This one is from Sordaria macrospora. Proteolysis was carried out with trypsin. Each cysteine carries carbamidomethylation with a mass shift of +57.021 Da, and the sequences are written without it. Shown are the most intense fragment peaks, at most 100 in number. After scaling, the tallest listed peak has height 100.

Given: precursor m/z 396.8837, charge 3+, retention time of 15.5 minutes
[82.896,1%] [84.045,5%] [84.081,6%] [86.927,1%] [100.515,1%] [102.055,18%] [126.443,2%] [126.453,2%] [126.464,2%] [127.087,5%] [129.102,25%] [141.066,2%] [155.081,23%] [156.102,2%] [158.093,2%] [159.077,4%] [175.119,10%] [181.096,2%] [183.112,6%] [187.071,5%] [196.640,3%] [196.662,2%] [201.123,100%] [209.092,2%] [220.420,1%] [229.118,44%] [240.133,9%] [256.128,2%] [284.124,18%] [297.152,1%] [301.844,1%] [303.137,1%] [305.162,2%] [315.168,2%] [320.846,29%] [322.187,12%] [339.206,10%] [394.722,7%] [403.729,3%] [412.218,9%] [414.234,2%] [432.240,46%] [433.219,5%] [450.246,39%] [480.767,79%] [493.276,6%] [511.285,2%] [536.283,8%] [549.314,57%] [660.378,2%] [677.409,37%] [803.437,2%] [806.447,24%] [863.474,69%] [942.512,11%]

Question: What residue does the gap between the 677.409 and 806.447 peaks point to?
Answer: With a residue mass of 129.043, glutamate (E) matches the gap of 129.038.

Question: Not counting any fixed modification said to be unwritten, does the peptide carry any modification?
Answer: None.

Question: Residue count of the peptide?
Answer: Peptide length = 10 residues.

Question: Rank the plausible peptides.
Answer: VEPGEKVQFR - very strong

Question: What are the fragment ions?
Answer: 175.119 -> y1+, 322.187 -> y2+, 450.246 -> y3+, 549.314 -> y4+, 677.409 -> y5+, 339.206 -> y5++, 806.447 -> y6+, 403.729 -> y6++, 863.474 -> y7+, 432.240 -> y7++, 480.767 -> y8++, 320.846 -> y8+++, 229.118 -> b2+, 158.093 -> y1-NH3+, 305.162 -> y2-NH3+, 433.219 -> y3-NH3+, 660.378 -> y5-NH3+, 394.722 -> y6-H2O++, 942.512 -> y8-H2O+, 536.283 -> y9-H2O++, 201.123 -> a2+, 127.087 -> internal PG-CO, 155.081 -> internal PG, 159.077 -> internal GE-CO, 187.071 -> internal GE, 284.124 -> internal EPG, 315.168 -> internal GEK, 412.218 -> internal PGEK, 414.234 -> internal GEKV, 511.285 -> internal PGEKV, 84.045 -> immonium E-H2O, 84.081 -> immonium K-NH3, 102.055 -> immonium E